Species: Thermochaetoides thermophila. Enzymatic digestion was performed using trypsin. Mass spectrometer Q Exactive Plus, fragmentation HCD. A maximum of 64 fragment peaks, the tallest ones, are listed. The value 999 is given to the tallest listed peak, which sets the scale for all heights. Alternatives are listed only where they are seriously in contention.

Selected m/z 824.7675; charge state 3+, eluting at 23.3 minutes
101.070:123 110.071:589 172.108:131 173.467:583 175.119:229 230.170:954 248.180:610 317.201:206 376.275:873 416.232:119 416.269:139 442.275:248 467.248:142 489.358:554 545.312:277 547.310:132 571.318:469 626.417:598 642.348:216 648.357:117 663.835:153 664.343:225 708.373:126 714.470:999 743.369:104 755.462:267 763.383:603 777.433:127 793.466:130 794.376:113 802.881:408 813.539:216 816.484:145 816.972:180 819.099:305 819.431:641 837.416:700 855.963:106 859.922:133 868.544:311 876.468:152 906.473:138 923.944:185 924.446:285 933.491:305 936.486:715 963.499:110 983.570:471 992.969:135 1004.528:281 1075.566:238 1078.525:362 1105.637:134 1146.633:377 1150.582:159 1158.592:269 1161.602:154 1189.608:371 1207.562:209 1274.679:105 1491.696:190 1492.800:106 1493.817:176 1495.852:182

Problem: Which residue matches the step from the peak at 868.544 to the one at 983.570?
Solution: A gap of 115.026 fits aspartate (D), residue mass 115.027.

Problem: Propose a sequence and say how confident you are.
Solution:
- [TMT6plex]-SMVTDLGAANHYDLEHLK[TMT6plex] [99%]

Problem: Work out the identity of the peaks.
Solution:
imm. H: 110.07
intact tag: 230.17
b1: 317.20
y1: 376.28
y2: 489.36
b3: 547.31
y3: 626.42
y8++: 642.35
b4: 648.36
b11++: 663.84
y4: 755.46
b5: 763.38
b13++: 802.88
parent-NH3+++: 819.10
parent-NH3+++ iso1: 819.43
y5: 868.54
b6: 876.47
b15++: 923.94
b15++ iso1: 924.45
b7: 933.49
y15++: 963.50
y6: 983.57
b8: 1004.53
b9: 1075.57
y7: 1146.63
b10: 1189.61